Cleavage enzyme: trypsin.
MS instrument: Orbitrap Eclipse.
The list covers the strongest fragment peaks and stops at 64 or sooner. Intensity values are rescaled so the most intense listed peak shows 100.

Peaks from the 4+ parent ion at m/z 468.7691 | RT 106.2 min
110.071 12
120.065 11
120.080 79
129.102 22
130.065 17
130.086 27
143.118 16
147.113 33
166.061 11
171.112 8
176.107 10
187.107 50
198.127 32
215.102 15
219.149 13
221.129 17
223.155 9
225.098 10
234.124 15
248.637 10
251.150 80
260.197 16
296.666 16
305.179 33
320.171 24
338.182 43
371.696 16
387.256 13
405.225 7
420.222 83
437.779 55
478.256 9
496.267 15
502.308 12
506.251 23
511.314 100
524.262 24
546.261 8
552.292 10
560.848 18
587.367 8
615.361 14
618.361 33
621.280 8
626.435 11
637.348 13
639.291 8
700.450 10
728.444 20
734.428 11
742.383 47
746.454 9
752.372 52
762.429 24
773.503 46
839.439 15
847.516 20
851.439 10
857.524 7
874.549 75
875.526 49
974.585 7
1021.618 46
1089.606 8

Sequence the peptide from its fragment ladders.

For precursor m/z 468.7691 and charge 4+: neutral mass 1871.047 Da.

Reading the y ions from the C-terminus, with water plus a proton (19.018) as the start:
y1 147.113: +128.095 = K
y2 260.197: +113.084 = L/I
y ion 626.435: +366.238 = a gap that this step does not resolve
y ion 773.503: +147.068 = F
y ion 874.549: +101.046 = T
y ion 1021.618: +147.069 = F
From: last y ion; to: whole peptide (MH+); difference: 850.44 = a gap that this step does not resolve

From a start of one proton (1.007), the b ions read from the N-terminal end:
b2 251.150: +250.143 = possibly H + L/I (order not shown)
b3 338.182: +87.032 = S
b4 524.262: +186.080 = W
b5 637.348: +113.086 = L/I
b6 752.372: +115.024 = D
b7 851.439: +99.067 = V

So far the sequence reads <gap 250.143>SWLDVFTF<gap 366.238>LK, with masses in place of the unread parts. L = Leu or Ile.

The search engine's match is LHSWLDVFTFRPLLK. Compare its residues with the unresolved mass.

The gap of 250.143 is LH, calculated 250.143.
The gap of 366.238 is RPL, calculated 366.238.
Total: 1871.046 Da calculated, 1871.047 Da from the precursor.

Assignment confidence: secure, 99%
Peaks accounted for: y8++ 511.314, b2 251.150, immonium F 120.080, y7 874.549, y7++ 437.779, b6 752.372, int. DV-CO 187.107, y6 773.503, y8 1021.618, b3 338.182, y10++ 618.361, y1 147.113, y1-NH3 130.086, b4 524.262, b3-H2O 320.171, b4-H2O 506.251, y1-H2O 129.102, y9++ 560.848, y2 260.197, int. DV 215.102, a4 496.267, b5 637.348, y6++ 387.256, y8-H2O++ 502.308, immonium H 110.071, y5 626.435, int. HS 225.098, int. FTFR 552.292, b7 851.439, a2 223.155, int. TFR 405.225, y7-NH3 857.524